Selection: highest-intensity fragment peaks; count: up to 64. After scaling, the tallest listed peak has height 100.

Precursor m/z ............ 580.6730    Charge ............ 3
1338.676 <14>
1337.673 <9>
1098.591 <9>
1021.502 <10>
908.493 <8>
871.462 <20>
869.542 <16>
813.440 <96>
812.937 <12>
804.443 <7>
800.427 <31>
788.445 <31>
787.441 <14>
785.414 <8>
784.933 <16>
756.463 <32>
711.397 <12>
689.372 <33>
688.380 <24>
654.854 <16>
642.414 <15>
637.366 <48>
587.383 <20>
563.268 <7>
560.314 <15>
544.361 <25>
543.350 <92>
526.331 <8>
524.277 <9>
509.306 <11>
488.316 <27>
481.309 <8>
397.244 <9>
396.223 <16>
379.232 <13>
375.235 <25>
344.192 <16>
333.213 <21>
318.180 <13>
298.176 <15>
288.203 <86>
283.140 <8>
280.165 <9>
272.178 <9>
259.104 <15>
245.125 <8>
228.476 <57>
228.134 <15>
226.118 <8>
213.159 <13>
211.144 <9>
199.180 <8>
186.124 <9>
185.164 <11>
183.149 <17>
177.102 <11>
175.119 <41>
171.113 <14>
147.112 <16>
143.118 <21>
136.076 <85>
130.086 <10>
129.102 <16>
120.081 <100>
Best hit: LPQGLQYALNVPISVK (0.99)
Elemental formula: C81H134N20O22; Precursor error: -0.6 ppm; Cleavages seen: 11 of 15; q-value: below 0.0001; Precursor neutral mass: 1738.997 Da
Peak identities:
- y5, 543.350
- imm Y, 136.076
- b6, 637.366
- y7, 756.463
- b7, 800.427
- y3, 333.213
- b8, 871.462
- a2, 183.149
- b4, 396.223
- y8, 869.542
- y1-H2O, 129.102
- y1, 147.112
- y6, 642.414
- internal PIS, 298.176
- b5, 509.306
- y1-NH3, 130.086
- internal VPIS, 397.244
- internal PIS-H2O, 280.165
- b2, 211.144
- b10, 1098.591
- y5^2, 272.178
- a5, 481.309
- internal PQG, 283.140

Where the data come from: Material from Homo sapiens was analysed. Sample details: strain: HEK-293T; material: nuclear extract; extract: mNeonGreen-Trap immunoprecipitation. Enzymatic digestion was performed using trypsin. The instrument in this experiment was Orbitrap Exploris 480; ions were fragmented by HCD.